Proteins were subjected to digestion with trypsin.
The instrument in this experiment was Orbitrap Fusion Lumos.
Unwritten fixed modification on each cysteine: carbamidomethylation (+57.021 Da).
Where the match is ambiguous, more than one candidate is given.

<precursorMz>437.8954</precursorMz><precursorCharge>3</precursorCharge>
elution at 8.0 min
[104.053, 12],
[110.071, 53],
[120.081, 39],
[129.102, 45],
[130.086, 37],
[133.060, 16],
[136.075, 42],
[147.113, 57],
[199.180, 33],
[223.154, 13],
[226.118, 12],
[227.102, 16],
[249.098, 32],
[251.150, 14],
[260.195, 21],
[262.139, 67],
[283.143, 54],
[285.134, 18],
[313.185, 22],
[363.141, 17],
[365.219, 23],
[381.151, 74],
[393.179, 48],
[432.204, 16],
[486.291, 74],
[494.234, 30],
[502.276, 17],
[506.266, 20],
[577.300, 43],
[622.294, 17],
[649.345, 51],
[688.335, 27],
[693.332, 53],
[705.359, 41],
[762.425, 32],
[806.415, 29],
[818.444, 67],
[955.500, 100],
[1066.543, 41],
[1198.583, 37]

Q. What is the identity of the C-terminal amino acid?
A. Lysine, symbol K.

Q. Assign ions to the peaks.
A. imm M (104.05), imm H (110.07), y1-H2O (129.10), y1-NH3 (130.09), y1 (147.11), internal-HI-CO (223.15), internal-HI (251.15), y2 (262.14), internal-IQA (313.19), internal-DQH (381.15), y3 (393.18), b4 (494.23), y4 (506.27), y5 (577.30), y6-NH3 (688.34), y6 (705.36), b7 (806.42), y7 (818.44), y8 (955.50), y9-NH3 (1066.54), y10 (1198.58)

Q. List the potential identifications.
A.
1. IDQHIQALMDK, 99%

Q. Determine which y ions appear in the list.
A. y1, y2, y3, y4, y5, y6, y7, y8 and y10.

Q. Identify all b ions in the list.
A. b4 and b7.